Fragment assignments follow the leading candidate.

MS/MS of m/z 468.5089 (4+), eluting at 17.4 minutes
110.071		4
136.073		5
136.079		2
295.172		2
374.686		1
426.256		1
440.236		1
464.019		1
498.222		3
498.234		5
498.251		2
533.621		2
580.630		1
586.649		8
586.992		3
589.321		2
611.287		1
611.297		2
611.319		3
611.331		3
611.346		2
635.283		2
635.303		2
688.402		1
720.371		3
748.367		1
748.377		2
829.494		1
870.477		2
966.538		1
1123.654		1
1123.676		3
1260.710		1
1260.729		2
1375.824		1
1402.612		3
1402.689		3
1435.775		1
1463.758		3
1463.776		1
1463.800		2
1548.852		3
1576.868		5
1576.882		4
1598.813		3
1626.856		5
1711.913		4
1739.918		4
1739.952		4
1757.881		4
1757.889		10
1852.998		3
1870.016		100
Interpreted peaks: 295.172 is y2, 1123.654 is y8, 1260.710 is y9, 1757.889 is y13, 586.649 is y13(3+), 440.236 is y13(4+), 611.319 is b5, 748.377 is b6, 374.686 is b6(2+), 1576.868 is b12, 1739.918 is b13, 870.477 is b13(2+), 580.630 is b13(3+), 1548.852 is a12, 1711.913 is a13, 464.019 is prec-H2O(4+), 498.234 is int(PRED), 110.071 is imm(H), 136.073 is imm(Y), 586.992 is y13(3+) isotope
Best candidate: LPREDHLFRKFHYL (90%)
PTMs: none
Chemical formula: C89H131N25O20
Monoisotopic mass: 1870.0002 Da
Mass error: +3.3 ppm
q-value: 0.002
Species: Homo sapiens

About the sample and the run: Species sampled: Homo sapiens. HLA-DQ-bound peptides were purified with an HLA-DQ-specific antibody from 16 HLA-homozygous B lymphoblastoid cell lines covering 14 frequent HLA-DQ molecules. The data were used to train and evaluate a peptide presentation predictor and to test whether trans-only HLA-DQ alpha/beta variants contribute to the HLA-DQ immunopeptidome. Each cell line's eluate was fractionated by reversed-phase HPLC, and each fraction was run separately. Conditions of this sample: run type: fraction series; strain: IHW09063; material: HLA-homozygous B lymphoblastoid cells; medium: RPMI with 15% fetal bovine serum and sodium pyruvate; extract: HLA-DQ-bound peptides (SPVL3 antibody affinity eluate); fraction: RP-HPLC fraction 22. Keep in mind that nobody digested this sample with a protease before measuring it. Measured on TripleTOF 5600.